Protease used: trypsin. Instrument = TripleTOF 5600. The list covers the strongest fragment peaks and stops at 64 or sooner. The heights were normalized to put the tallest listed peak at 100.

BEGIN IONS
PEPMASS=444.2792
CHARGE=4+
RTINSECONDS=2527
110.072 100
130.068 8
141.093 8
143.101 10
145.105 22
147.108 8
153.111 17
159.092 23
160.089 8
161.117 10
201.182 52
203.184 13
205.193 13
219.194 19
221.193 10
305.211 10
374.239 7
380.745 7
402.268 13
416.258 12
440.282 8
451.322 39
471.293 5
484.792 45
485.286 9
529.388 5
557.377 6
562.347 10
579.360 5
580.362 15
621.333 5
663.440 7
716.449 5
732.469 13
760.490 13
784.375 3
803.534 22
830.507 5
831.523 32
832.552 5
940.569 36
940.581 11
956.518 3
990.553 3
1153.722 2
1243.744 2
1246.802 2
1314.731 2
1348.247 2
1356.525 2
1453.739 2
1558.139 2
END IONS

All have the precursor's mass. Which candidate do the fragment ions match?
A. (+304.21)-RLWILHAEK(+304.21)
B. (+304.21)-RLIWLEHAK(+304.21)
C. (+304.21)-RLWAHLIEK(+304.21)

Chosen: C ((+304.21)-RLWAHLIEK(+304.21)). The matched b and y ions number 5 for A, 1 for B and 7 for C.

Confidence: 99%
Ions assigned:
  110.072 imm H
  159.092 imm W
  380.745 b3++
  416.258 b4++
  451.322 y1
  484.792 b5++
  557.377 b2-NH3
  562.347 y2-H2O
  580.362 y2
  732.469 a3
  760.490 b3
  831.523 b4